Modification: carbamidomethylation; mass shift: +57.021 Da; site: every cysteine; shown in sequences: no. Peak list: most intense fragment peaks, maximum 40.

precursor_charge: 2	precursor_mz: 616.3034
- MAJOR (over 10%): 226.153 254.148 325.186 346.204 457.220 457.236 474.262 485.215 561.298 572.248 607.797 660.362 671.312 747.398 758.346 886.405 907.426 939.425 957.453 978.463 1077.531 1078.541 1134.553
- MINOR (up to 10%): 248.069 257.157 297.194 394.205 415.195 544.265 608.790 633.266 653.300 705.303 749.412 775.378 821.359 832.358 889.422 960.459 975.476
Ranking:
1. PGVACSVSQAQK: very high, 99%
Formula: C50H86N16O18S
Calculated mass: 1230.6027 Da
Share of listed intensity explained: 87%
From protein: Large ribosomal subunit protein uL6 (RPL9, P32969)
Protein positions: 130-141
Observed mass: 1230.592 Da
Residues whose order the peaks leave open: Q11-K12
Annotation: a3 226.153, CS internal 248.069, b3 254.148, b4 325.186, y3 346.204, SQAQ internal 415.195, a5 457.220, y4-NH3 457.236, y4 474.262, b5 485.215, y5-NH3 544.265, y5 561.298, b6 572.248, prec-NH3²⁺ 607.797, b7-H2O 653.300, y6 660.362, b7 671.312, y7 747.398, b8 758.346, b9 886.405, y8-H2O 889.422, y8 907.426, b10-H2O 939.425, b10 957.453, y9-H2O 960.459, y9 978.463, y10 1077.531, y11 1134.553

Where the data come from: Organism(s): Homo sapiens. Tissue ground under liquid nitrogen, lysed, TCA precipitated, trypsin digested; phosphopeptides enriched by IMAC; nanoElute reversed-phase gradient, timsTOF Pro in PASEF mode. Sample details: material: esophagogastric junction tissue. Proteins were subjected to digestion with trypsin.